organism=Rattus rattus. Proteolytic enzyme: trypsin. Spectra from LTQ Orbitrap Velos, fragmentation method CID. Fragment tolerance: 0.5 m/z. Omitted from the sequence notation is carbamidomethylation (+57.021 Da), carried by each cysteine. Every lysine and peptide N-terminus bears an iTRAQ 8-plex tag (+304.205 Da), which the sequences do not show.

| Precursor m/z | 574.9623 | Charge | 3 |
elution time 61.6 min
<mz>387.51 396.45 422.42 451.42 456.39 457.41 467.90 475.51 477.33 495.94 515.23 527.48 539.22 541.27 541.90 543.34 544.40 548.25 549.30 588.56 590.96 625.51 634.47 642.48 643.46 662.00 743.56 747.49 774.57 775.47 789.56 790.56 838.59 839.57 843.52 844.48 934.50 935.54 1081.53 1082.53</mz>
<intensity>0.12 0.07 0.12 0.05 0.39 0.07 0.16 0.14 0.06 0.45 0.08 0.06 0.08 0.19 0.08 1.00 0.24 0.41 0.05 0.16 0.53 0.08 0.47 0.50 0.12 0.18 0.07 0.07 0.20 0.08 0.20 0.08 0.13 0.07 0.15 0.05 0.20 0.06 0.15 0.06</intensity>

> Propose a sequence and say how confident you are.
GDAPECFVSPLAR
Confidence in the match: very strong, 99%

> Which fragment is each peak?
y_4 at 456.39; y_4 13C at 457.41; b_6(2+) at 467.90; y_8(2+) at 475.51; b_2 at 477.33; b_7(2+) at 541.27; y_5 at 543.34; y_5 13C at 544.40; b_3 at 548.25; b_3 13C at 549.30; y_10(2+) at 588.56; b_8(2+) at 590.96; b_9-18(2+) or y_6-17 at 625.51; b_9(2+) at 634.47; y_6 at 642.48; y_6 13C at 643.46; b_5 at 774.57; b_5 13C at 775.47; y_7 at 789.56; y_7 13C at 790.56; b_6 at 934.50; b_6 13C at 935.54; b_7 at 1081.53; b_7 13C at 1082.53

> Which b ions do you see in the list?
b2, b3, b5, b6, b7, b8 and b9.